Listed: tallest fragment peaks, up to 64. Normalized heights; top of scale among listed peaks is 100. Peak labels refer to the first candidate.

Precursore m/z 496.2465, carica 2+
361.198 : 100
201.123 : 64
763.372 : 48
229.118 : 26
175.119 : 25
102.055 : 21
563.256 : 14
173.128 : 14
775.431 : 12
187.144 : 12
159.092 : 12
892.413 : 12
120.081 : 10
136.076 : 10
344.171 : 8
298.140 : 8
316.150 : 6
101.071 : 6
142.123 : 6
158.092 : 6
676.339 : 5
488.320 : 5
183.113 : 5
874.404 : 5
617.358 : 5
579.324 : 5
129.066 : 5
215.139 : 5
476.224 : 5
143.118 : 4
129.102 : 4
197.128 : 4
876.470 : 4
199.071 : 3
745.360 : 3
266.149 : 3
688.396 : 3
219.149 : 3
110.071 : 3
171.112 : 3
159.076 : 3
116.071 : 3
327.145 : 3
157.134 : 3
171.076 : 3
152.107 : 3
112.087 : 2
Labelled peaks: [(102.055, "imm. E"), (112.087, "imm. R-NH3"), (158.092, "y1-NH3"), (159.092, "imm. W"), (175.119, "y1"), (201.123, "a2"), (229.118, "b2"), (298.140, "b3-H2O"), (316.150, "b3"), (344.171, "y2-NH3"), (361.198, "y2"), (476.224, "y3"), (563.256, "y4"), (676.339, "y5"), (745.360, "y6-H2O"), (763.372, "y6"), (874.404, "y7-H2O"), (892.413, "y7")]
Best candidate: VESLSDWR, probability 99%
Mods: none | Formula: C43H66N12O15 | Monoisotopic mass: 990.4771 Da | Mass error: +1.4 ppm | Share of listed intensity explained: 71% | Backbone bonds with an ion: 7 of 7 | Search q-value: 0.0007 | Observed mass: 990.478 Da | Specificity: one end was not made by the enzyme | Order taken from the database: none

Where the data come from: Origin (species): Synechococcus elongatus PCC 7942 = FACHB-805. The study examines how thylakoid membranes and photosynthetic complexes are formed in the cyanobacterium Synechococcus elongatus PCC 7942. Thylakoid biogenesis was modulated by light: cultures were grown 14 days under growth light or high light, then the high-light culture was moved to low light for 5 days. Thylakoid membrane proteomes were compared across these stages by label-free quantification. Experimental condition: strain: PCC 7942; material: isolated thylakoid membranes; genotype: wild type; medium: BG11; treatment: growth light (40 µmol photons m-2 s-1); time: 14 days. Proteolysis: trypsin. Acquisition instrument: Q Exactive.